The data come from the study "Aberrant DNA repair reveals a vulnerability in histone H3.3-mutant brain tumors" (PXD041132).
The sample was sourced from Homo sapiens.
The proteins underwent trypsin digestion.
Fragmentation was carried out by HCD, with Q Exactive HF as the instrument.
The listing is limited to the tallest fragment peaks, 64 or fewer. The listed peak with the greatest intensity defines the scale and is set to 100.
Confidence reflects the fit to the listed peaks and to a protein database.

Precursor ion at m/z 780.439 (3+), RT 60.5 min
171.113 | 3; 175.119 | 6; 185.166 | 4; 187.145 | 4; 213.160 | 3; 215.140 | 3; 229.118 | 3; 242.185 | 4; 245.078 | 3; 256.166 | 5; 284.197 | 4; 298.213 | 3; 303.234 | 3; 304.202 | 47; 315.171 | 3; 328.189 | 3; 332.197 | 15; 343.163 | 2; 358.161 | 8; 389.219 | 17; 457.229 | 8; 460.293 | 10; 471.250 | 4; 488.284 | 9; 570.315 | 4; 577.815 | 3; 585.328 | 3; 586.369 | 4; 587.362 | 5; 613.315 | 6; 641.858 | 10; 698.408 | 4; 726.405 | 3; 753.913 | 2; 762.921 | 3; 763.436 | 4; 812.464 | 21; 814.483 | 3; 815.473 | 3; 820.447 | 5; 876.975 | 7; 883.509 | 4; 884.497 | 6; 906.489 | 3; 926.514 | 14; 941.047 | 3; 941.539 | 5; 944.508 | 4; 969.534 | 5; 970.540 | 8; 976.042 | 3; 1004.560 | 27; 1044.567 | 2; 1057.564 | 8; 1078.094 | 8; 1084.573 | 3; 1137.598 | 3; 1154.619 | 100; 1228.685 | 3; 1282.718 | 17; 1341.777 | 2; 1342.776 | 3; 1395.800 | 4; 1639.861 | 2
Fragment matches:
175.119: y1
586.369: y5
812.464: y7
883.509: y8
970.540: y9
1057.564: y10
1154.619: y11
577.815: y11^2
641.858: y12^2
1395.800: y13
698.408: y13^2
762.921: y14^2
1639.861: y15
820.447: y15^2
876.975: y16^2
926.514: y17^2
976.042: y18^2
1004.560: y19^2
1078.094: y20^2
332.197: b2
389.219: b3
488.284: b4
587.362: b5
815.473: b7
944.508: b8
1282.718: b11
1137.598: y11-NH3
753.913: y14-H2O^2
315.171: b2-NH3
304.202: a2
460.293: a4
171.113: int AV
185.166: int VL-CO
213.160: int VL
229.118: int LD
242.185: int IK
245.078: int DE
256.166: int GVV
328.189: int VLD
343.163: int PSSA
358.161: int LDE
457.229: int VLDE
Putative IDs:
1. K[+56.0262]FGVVLDEIKPSSAPELQAVR (confidence 90%)
Mods: propionylation on K1
Formula: C106H175N27O32
Backbone bonds with an ion: 16 of 20
Protein match: Coatomer subunit epsilon (COPE, O14579)
Residues: 65-85
Organism: Homo sapiens
Stretches of unproven order: P15-E16, L17-V20